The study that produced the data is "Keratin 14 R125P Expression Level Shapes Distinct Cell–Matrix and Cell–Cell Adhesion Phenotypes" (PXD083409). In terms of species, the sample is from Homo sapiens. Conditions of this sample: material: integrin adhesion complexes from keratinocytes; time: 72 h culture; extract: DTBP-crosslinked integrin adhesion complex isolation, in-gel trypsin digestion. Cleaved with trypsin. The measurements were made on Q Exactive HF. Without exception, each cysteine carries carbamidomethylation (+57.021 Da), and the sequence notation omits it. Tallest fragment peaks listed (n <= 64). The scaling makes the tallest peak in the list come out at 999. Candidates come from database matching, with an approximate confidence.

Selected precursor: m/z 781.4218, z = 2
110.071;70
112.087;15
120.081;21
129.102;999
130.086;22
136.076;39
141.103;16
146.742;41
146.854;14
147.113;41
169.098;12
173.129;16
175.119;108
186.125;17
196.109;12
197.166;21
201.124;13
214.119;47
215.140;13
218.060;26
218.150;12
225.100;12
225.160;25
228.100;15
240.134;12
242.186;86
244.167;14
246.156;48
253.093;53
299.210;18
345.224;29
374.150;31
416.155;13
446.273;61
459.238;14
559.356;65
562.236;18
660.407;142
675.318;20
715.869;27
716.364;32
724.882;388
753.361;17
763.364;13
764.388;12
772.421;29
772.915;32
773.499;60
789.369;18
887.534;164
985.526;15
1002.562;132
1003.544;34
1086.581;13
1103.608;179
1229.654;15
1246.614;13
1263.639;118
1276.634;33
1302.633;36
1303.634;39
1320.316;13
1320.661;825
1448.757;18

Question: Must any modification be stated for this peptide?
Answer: No, none to report.

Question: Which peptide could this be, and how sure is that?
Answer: {"IKGCTDNLTLTVAR": "99%"}

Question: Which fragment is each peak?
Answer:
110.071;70 unknown
112.087;15 immonium R-NH3
120.081;21 unknown
129.102;999 unknown
130.086;22 unknown
136.076;39 unknown
141.103;16 unknown
146.742;41 unknown
146.854;14 unknown
147.113;41 unknown
169.098;12 unknown
173.129;16 internal TV-CO
175.119;108 y(1)
186.125;17 internal KG
196.109;12 unknown
197.166;21 unknown
201.124;13 internal TV
214.119;47 unknown
215.140;13 internal LT
218.060;26 internal GC
218.150;12 unknown
225.100;12 unknown
225.160;25 b(2)-NH3
228.100;15 unknown
240.134;12 unknown
242.186;86 b(2)
244.167;14 unknown
246.156;48 y(2)
253.093;53 unknown
299.210;18 b(3)
345.224;29 y(3)
374.150;31 unknown
416.155;13 unknown
446.273;61 y(4)
459.238;14 b(4)
559.356;65 y(5)
562.236;18 unknown
660.407;142 y(6)
675.318;20 b(6)
715.869;27 y(13)-H2O(2+)
716.364;32 y(13)-NH3(2+)
724.882;388 y(13)(2+)
753.361;17 unknown
763.364;13 unknown
764.388;12 unknown
772.421;29 p-H2O(2+)
772.915;32 p-NH3(2+)
773.499;60 y(7)
789.369;18 unknown
887.534;164 y(8)
985.526;15 y(9)-NH3
1002.562;132 y(9)
1003.544;34 unknown
1086.581;13 y(10)-NH3
1103.608;179 y(10)
1229.654;15 unknown
1246.614;13 y(11)-NH3
1263.639;118 y(11)
1276.634;33 unknown
1302.633;36 y(12)-H2O
1303.634;39 y(12)-NH3
1320.316;13 unknown
1320.661;825 y(12)
1448.757;18 y(13)

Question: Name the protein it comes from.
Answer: PDZ and LIM domain protein 1 (PDLIM1, O00151), residues 70 to 83.

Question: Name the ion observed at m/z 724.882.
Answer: m/z 724.882 is labelled y(13)(2+), which refers to the last 13 residues (KGCTDNLTLTVAR), charge 2+.